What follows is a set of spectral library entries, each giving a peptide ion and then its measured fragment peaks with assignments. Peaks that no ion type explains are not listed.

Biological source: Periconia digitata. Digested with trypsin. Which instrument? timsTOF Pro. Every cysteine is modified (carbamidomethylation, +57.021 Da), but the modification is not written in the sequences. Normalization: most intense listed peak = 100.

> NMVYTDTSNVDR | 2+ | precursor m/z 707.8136
218.097 7 a2
246.085 2 b2
265.115 2 internal YT
345.155 13 b3
503.256 3 y4
508.226 3 b4
526.726 2 y9-H2O++
609.268 2 b5
691.333 12 y6
806.359 20 y7
907.407 58 y8
1070.468 100 y9
1125.496 2 b10
1152.501 6 y10-NH3
1169.535 43 y10
1414.614 21 prec
Est. probability: 99%